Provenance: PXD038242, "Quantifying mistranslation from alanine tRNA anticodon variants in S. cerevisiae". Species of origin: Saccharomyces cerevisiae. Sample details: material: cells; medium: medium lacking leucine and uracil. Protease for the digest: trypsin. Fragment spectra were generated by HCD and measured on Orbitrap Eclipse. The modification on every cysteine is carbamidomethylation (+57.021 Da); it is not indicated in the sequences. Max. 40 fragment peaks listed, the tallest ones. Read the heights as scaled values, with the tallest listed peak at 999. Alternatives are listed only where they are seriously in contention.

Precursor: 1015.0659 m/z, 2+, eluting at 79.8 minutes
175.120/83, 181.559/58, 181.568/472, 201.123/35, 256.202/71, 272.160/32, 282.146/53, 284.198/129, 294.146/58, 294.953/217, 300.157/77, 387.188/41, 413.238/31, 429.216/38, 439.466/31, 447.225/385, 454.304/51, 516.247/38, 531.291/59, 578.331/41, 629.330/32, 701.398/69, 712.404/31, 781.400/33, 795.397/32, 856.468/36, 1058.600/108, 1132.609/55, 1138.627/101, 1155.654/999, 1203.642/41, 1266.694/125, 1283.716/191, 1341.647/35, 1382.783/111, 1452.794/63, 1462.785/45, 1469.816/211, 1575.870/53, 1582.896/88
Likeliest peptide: FEK(ac)LSVQPPFIK(ac)GGELR, probability 90%
Modifications: acetylation on K3 and acetylation on K12
Elemental formula: C95H149N23O26
Mass error: +6.3 ppm
Bonds covered: 9 of 16
Protein match: Chromo domain-containing protein 1 (CHD1, P32657)
Neutral mass: 2028.117 Da
Residues whose order the peaks leave open: F1-K3, P9-I11, G13-L16
Fragment ions: 175.120 y1, 201.123 internal LS, 256.202 internal K(ac)L-CO, 272.160 internal EK(ac)-CO, 282.146 internal EK(ac)-H2O, 284.198 internal K(ac)L, 300.157 internal EK(ac), 413.238 internal EK(ac)L, 429.216 b3-H2O, 447.225 b3, 531.291 y5, 578.331 y10++, 629.330 b5-H2O, 701.398 y6, 1058.600 y9, 1138.627 y10-NH3, 1155.654 y10, 1266.694 y11-NH3, 1283.716 y11, 1382.783 y12, 1452.794 y13-NH3, 1469.816 y13, 1582.896 y14